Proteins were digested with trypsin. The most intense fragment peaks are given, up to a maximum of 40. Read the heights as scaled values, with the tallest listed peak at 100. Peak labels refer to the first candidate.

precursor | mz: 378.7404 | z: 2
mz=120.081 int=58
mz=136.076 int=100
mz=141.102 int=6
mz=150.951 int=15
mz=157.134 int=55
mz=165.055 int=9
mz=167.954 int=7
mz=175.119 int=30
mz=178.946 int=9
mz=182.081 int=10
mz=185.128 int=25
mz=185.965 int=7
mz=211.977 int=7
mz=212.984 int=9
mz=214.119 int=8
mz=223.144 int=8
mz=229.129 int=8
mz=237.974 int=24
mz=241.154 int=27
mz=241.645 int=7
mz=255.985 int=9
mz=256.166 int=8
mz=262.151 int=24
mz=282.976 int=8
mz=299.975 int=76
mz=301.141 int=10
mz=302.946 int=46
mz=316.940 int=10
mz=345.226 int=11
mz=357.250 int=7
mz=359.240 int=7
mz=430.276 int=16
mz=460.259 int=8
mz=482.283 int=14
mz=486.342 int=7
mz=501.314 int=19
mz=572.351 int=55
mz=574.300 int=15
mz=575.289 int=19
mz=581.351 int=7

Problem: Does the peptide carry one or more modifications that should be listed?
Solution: No modification to report.

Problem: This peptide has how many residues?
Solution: Peptide length = 8 residues.

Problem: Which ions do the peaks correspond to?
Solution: 175.119: y1 +R | 359.240: y3 +LA | 430.276: y4 +A | 501.314: y5 +A | 572.351: y6 +A | 185.128: b2 +AL | 256.166: b3 +A | 229.129: y2-NH3 | 157.134: a2 | 214.119: int AAA

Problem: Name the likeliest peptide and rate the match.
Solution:
  ALAAALAR, near certain, 99%

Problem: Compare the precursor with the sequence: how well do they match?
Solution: Calculation gives m/z 378.7400, hence an error of +1.2 ppm.

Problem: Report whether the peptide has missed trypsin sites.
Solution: No.